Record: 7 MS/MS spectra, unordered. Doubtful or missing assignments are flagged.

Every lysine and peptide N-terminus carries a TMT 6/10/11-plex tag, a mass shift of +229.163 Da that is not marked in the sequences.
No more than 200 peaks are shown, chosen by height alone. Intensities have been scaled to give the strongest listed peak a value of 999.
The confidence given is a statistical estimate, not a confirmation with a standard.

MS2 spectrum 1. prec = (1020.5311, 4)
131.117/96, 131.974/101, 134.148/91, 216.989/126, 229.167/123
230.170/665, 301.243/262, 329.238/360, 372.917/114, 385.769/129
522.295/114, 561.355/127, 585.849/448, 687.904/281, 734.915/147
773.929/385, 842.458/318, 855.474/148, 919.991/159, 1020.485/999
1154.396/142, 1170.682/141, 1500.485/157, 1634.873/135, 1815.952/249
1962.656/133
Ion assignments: 230.170 tag ion, 301.243 a1+, 329.238 b1+, 561.355 y3+, 585.849 b7++, 687.904 y8++, 773.929 y10++, 842.458 internal PQGSKD, 855.474 b14++, 1170.682 b7+, 1815.952 y13+
Candidate: VPQGSKDPAEGGGAQPEEAPGDGDKPEETQGK, low

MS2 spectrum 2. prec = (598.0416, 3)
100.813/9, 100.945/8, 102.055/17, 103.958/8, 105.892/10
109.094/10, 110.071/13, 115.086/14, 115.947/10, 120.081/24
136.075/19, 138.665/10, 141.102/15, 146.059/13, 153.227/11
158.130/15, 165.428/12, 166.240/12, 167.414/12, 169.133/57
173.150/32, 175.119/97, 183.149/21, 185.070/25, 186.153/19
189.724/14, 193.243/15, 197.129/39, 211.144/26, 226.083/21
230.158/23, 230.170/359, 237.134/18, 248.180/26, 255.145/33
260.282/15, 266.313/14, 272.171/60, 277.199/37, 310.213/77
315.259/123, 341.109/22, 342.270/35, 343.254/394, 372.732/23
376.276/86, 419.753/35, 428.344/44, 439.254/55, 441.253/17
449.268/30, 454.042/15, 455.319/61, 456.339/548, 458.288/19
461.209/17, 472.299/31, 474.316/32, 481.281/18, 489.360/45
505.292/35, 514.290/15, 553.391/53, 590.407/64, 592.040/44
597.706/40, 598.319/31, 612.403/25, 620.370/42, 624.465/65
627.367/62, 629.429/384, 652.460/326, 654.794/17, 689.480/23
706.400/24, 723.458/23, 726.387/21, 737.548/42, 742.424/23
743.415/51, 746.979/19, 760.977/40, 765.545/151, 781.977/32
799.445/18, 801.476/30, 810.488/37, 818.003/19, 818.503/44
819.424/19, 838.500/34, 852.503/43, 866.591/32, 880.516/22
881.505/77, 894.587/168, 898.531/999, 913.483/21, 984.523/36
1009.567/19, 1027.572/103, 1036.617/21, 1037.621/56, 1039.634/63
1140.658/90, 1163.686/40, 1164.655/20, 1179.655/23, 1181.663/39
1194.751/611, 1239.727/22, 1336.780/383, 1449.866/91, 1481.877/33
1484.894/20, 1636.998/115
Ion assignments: 102.055 imm E, 169.133 internal PV-CO, 175.119 y1+, 183.149 internal LP-CO, 197.129 internal PV, 211.144 internal LP, 230.170 tag ion, 255.145 y2-NH3+, 272.171 y2+, 310.213 internal LPV, 315.259 a1+, 343.254 b1+, 372.732 y4++, 428.344 a2+, 439.254 internal PVLE, 441.253 y6-NH3++, 455.319 internal KP, 456.339 b2+, 514.290 y7++, 553.391 b3+, 592.040 precursor-H2O+++, 612.403 y3-NH3+, 620.370 y9++, 624.465 a4+, 627.367 internal PGDK, 629.429 y3+, 652.460 b4+, 737.548 a5+, 760.977 b10++, 765.545 b5+, 801.476 y5+, 866.591 a6+, 880.516 y6-H2O+, 881.505 y6-NH3+, 894.587 b6+, 898.531 y6+, 1009.567 y7-H2O+, 1027.572 y7+, 1140.658 y8+, 1163.686 b9+, 1239.727 y9+, 1336.780 y10+, 1449.866 y11+
Candidate: LLPVLEPGDKPR, very high
Precursor mass error: +0.3 ppm
Explained intensity: 68%

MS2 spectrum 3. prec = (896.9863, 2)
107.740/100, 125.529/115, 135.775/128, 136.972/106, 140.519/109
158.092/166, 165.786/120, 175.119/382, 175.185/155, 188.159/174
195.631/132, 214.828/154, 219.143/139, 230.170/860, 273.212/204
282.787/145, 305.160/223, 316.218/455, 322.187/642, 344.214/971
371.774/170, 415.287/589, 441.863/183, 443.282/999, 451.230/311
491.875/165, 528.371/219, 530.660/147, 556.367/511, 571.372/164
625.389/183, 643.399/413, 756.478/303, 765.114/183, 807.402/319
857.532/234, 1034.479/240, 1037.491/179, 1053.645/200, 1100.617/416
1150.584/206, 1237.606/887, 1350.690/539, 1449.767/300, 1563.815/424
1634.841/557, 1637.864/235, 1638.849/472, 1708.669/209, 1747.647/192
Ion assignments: 158.092 y1-NH3+, 175.119 y1+, 230.170 tag ion, 305.160 y2-NH3+, 316.218 a1+, 322.187 y2+, 344.214 b1+, 415.287 a2+, 443.282 b2+, 451.230 y3+, 528.371 a3+, 556.367 b3+, 625.389 b4-H2O+, 643.399 b4+, 756.478 b5+, 807.402 y6+, 857.532 b6+, 1037.491 y8+, 1100.617 b8+, 1150.584 y9+, 1237.606 y10+, 1350.690 y11+, 1449.767 y12+
Candidate: NVISLTENLEEFR, very high
Precursor mass error: +0.6 ppm
Explained intensity: 66%

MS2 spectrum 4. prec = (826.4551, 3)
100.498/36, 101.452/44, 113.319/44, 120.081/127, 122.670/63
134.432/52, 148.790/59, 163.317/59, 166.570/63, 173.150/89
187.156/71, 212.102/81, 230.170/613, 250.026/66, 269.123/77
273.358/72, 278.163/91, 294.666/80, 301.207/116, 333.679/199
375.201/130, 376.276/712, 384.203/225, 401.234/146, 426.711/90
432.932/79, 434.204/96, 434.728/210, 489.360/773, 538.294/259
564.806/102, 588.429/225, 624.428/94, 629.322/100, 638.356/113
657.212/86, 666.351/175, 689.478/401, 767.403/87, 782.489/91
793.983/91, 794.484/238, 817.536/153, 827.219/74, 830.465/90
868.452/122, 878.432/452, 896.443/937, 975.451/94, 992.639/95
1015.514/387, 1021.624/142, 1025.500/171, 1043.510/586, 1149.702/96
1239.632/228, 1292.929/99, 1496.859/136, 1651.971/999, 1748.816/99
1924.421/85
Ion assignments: 120.081 imm F, 230.170 tag ion, 333.679 b4++, 375.201 b5-H2O++, 376.276 y1+, 384.203 b5++, 401.234 b2+, 434.204 internal GFQT, 489.360 y2+, 538.294 b3+, 588.429 y3+, 629.322 b9++, 638.356 a4+, 666.351 b4+, 689.478 y4+, 767.403 b5+, 817.536 y5+, 868.452 a6+, 878.432 b6-H2O+, 896.443 b6+, 1015.514 a7+, 1021.624 y7+, 1025.500 b7-H2O+, 1043.510 b7+, 1239.632 b9-H2O+
Candidate: GNHQTEFITAQGFQTVLK, very high
Precursor mass error: -1.8 ppm
Explained intensity: 65%

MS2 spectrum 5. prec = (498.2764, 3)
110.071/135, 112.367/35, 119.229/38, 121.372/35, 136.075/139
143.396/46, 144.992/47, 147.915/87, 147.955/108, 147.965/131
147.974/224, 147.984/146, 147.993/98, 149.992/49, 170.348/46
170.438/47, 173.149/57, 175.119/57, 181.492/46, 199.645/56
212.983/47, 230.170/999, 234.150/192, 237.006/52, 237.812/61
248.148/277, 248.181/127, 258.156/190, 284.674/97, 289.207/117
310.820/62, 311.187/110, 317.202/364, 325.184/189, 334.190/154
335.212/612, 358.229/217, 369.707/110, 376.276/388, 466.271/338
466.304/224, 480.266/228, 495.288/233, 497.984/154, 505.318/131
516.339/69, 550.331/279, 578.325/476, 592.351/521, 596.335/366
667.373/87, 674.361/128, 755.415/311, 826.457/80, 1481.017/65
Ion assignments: 110.071 imm H, 136.075 imm Y, 230.170 tag ion, 248.148 b3++, 325.184 b5-H2O++, 334.190 b5++, 358.229 b2+, 369.707 b6++, 376.276 y1+, 495.288 b3+, 505.318 y2+, 578.325 b4-H2O+, 592.351 y3+, 596.335 b4+, 667.373 b5+, 755.415 y4+, 826.457 y5+
Candidate: AGHTAAYSEK, very high
Precursor mass error: -0.9 ppm
Explained intensity: 50%

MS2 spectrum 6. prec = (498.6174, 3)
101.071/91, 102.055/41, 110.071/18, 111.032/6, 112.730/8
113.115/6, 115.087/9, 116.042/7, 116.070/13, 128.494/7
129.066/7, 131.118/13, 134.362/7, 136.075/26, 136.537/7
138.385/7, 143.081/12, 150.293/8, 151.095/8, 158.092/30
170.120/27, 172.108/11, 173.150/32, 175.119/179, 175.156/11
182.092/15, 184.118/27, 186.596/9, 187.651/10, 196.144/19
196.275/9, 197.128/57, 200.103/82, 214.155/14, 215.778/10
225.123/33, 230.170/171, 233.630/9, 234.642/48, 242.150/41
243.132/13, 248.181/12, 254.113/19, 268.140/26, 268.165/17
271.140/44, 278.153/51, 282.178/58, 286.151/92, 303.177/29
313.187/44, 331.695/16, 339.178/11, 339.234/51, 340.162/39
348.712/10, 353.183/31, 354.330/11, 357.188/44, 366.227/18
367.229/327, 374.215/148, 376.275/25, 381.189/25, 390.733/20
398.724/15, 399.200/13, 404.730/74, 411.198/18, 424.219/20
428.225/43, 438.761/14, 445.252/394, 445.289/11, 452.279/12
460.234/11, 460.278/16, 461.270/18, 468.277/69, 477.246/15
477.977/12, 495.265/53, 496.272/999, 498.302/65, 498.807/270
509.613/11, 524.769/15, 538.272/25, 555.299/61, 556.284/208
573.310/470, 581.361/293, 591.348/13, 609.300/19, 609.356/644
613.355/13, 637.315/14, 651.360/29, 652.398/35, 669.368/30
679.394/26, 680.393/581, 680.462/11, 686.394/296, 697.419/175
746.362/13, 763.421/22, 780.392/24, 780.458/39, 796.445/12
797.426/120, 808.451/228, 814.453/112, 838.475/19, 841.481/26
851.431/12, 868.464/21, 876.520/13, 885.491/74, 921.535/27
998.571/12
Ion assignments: 101.071 imm Q, 102.055 imm E, 110.071 imm H, 115.087 internal AA-CO, 143.081 internal AA, 158.092 y1-NH3+, 172.108 internal AQ-CO, 175.119 y1+, 184.118 b1++, 200.103 internal AQ, 214.155 internal QL-CO, 225.123 internal EL-H2O, 230.170 tag ion, 242.150 internal QL, 243.132 internal EL, 271.140 internal QAA, 286.151 y2-NH3+, 303.177 y2+, 313.187 internal LAQ, 331.695 b4-H2O++, 339.234 a1+, 357.188 y3-NH3+, 367.229 b1+, 374.215 y3+, 399.200 internal QAAQ, 404.730 b5++, 428.225 y4-NH3+, 445.252 y4+, 461.270 b6++, 468.277 a2+, 496.272 b2+, 556.284 y5-NH3+, 573.310 y5+, 581.361 a3+, 591.348 b3-H2O+, 609.356 b3+, 651.360 b10-H2O++, 652.398 a4+, 669.368 y6-NH3+, 680.393 b4+, 686.394 y6+, 780.458 a5+, 797.426 y7-NH3+, 808.451 b5+, 814.453 y7+, 868.464 y8-NH3+, 885.491 y8+, 921.535 b6+, 998.571 y9+
Candidate: HELAQLQAAQR, very high
Precursor mass error: -0.6 ppm
Explained intensity: 78%

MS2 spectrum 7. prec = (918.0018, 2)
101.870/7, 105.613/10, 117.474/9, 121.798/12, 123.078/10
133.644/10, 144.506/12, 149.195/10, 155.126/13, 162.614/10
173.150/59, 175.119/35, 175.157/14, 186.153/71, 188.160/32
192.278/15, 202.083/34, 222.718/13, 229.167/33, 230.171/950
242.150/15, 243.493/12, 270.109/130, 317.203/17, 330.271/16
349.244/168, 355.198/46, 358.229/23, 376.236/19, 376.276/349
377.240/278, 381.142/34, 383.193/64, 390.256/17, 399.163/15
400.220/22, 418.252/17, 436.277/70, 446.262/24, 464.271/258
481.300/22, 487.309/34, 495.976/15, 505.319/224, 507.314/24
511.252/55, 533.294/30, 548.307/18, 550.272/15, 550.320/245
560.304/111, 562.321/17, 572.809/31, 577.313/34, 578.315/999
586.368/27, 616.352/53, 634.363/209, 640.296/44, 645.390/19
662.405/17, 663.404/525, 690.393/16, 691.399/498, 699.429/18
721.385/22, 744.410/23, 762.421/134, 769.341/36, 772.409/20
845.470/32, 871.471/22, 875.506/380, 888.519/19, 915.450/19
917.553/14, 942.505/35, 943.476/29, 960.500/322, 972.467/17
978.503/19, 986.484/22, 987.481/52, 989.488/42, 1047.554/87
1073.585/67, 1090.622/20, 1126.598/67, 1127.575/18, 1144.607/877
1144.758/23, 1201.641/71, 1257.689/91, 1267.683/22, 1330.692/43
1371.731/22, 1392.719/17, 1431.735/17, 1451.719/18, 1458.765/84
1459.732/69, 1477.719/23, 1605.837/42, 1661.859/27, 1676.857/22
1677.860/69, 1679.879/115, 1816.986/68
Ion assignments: 202.083 internal SN, 230.171 tag ion, 242.150 internal LQ, 270.109 internal PGD, 349.244 a1+, 376.276 y1+, 377.240 b1+, 383.193 internal LPGD, 436.277 a2+, 446.262 b2-H2O+, 464.271 b2+, 487.309 y2-H2O+, 505.319 y2+, 511.252 internal PGDLQ, 550.320 a3+, 560.304 b3-H2O+, 572.809 y8++, 578.315 b3+, 616.352 y3-H2O+, 634.363 y3+, 640.296 internal PGDLQE, 663.404 a4+, 691.399 b4+, 744.410 y4-H2O+, 762.421 y4+, 845.470 b6+, 875.506 y5+, 943.476 b7-NH3+, 960.500 b7+, 1047.554 y7+, 1073.585 b8+, 1126.598 y8-H2O+, 1127.575 y8-NH3+, 1144.607 y8+, 1201.641 b9+, 1257.689 y9+, 1330.692 b10+, 1371.731 y10+, 1431.735 a11+, 1458.765 y11+, 1459.732 b11+
Candidate: FSNLPGDLQEEK, very high
Precursor mass error: +0.7 ppm
Explained intensity: 82%

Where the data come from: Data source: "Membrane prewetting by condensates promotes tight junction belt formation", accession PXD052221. Origin (species): Canis lupus familiaris. Digestion of the proteins employed trypsin. These spectra were measured on Orbitrap Fusion Lumos.